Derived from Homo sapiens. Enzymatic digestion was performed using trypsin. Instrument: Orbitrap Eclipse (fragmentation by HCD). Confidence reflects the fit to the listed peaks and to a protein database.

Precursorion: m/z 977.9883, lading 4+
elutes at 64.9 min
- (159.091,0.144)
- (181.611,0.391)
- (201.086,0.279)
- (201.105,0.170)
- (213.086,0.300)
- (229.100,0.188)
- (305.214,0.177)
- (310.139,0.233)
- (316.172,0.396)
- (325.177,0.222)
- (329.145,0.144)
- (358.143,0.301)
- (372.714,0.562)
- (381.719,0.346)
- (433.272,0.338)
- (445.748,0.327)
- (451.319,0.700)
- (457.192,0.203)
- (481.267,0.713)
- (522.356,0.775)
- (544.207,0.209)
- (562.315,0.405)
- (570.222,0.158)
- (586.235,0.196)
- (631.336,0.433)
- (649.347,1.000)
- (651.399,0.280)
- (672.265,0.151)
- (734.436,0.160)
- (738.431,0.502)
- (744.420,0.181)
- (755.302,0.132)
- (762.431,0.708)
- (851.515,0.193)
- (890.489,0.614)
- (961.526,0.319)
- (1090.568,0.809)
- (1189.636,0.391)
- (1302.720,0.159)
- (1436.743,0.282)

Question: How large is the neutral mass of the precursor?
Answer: Neutral mass: 3907.924 Da; formula: (m/z − 1.00728) × 4.

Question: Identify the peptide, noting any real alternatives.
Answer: [TMTpro]-QESLQAEVIPDPMEGEQTWPTEEELSEAK[TMTpro]
Confidence: confident, 99%

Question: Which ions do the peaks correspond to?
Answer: Imm-W 159.091, internal-AE 201.086, internal-PM-CO 201.105, internal-PD 213.086, internal-PM 229.100, cleaved tag 305.214, internal-PDP 310.139, internal-QAE 329.145, internal-PME 358.143, b1+ 433.272, y1+ 451.319, internal-PTEE 457.192, y2+ 522.356, internal-PMEGE 544.207, b2+ 562.315, internal-PDPME 570.222, internal-PTEEE 586.235, b3-H2O+ 631.336, b3+ 649.347, y3+ 651.399, internal-PMEGEQ 672.265, a4+ 734.436, y4+ 738.431, b4-H2O+ 744.420, b4+ 762.431, y5+ 851.515, b5+ 890.489, b6+ 961.526, b7+ 1090.568, b8+ 1189.636, b9+ 1302.720, y10+ 1436.743